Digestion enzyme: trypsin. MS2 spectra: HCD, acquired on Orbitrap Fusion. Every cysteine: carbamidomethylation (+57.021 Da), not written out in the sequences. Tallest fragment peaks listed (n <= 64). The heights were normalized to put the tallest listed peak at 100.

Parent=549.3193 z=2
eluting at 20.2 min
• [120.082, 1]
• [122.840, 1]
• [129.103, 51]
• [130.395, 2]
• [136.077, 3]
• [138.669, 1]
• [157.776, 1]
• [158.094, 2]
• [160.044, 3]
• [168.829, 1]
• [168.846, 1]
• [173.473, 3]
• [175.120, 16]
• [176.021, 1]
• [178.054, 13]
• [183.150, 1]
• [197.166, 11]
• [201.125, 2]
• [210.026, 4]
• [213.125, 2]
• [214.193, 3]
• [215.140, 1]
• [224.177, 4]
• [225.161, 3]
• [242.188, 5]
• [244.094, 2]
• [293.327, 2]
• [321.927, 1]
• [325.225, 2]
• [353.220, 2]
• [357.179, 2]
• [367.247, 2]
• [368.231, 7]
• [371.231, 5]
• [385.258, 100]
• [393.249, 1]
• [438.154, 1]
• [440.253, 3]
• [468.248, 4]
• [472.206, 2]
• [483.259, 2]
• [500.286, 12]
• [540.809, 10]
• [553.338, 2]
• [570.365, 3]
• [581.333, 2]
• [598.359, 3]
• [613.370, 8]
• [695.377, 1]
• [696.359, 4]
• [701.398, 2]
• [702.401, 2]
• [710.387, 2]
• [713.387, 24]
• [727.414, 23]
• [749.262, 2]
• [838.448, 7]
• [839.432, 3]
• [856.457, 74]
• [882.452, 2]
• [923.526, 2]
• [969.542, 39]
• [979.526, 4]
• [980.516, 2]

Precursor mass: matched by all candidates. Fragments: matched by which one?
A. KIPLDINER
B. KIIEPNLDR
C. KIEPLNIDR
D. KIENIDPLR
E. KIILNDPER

KIENIDPLR (D). b and y ions that find a matching peak: 5 for A, 5 for B, 7 for C, 12 for D and 5 for E.

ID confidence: 0.99
Assigned peaks: y1-NH3 = 158.094 | y1 = 175.120 | a2 = 214.193 | b2-H2O = 224.177 | b2-NH3 = 225.161 | b2 = 242.188 | internal-EN = 244.094 | b3-H2O = 353.220 | internal-IEN = 357.179 | y3-H2O = 367.247 | y3-NH3 = 368.231 | b3 = 371.231 | y3 = 385.258 | b4-NH3 = 468.248 | internal-ENID = 472.206 | y4-NH3 = 483.259 | y4 = 500.286 | parent-NH3(2+) = 540.809 | a5 = 570.365 | b5-NH3 = 581.333 | b5 = 598.359 | y5 = 613.370 | b6-H2O = 695.377 | b6-NH3 = 696.359 | y6-NH3 = 710.387 | b6 = 713.387 | y6 = 727.414 | y7-H2O = 838.448 | y7-NH3 = 839.432 | y7 = 856.457 | b8 = 923.526 | y8 = 969.542